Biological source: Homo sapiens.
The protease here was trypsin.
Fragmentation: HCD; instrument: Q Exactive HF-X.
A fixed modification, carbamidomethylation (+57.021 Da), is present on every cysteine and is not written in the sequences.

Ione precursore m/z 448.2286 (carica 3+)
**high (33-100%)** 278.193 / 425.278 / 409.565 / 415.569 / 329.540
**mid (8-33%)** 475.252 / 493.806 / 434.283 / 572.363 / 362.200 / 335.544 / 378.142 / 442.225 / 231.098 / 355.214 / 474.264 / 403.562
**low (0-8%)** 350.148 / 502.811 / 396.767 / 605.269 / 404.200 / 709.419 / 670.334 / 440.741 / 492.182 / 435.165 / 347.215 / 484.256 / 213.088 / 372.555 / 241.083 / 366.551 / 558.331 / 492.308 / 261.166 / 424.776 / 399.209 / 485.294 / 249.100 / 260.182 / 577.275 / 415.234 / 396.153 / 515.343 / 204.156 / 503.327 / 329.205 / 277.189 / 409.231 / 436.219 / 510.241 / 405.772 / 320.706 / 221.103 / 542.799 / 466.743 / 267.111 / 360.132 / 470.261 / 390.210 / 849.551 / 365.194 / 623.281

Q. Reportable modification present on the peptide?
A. Yes. Present: a heavy SILAC label on R8, phosphorylation on S9 and a heavy SILAC label on R11.

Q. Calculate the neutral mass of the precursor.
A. Take the m/z, subtract 1.00728, multiply what remains by 3, and you get 1341.664 Da.

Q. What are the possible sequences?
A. EEHGGLIR[+6.0201]S[+79.9663]PR[+6.0201]
Confidence: 99%
Not ruled out: -

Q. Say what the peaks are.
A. 231.10 -> a2 | 241.08 -> b2-18 | 249.10 -> internal EH-18 | 260.18 -> y2-18 | 261.17 -> y2-17 | 267.11 -> internal EH | 278.19 -> y2 | 347.22 -> y3-98 | 362.20 -> y9^3 | 365.19 -> internal HGGL | 378.14 -> b3-18 | 396.15 -> b3 | 396.77 -> y7-98^2 | 415.57 -> parent-98^3 | 425.28 -> y8-98^2 | 435.17 -> b4-18 | 440.74 -> b8-18^2 | 442.23 -> parent-18^3 | 474.26 -> y8^2 | 484.26 -> b9-98^2 | 492.18 -> b5-18 | 493.81 -> y9-98^2 | 542.80 -> y9^2 | 558.33 -> y10-98^2 | 605.27 -> b6-18 | 623.28 -> b6 | 849.55 -> y8-98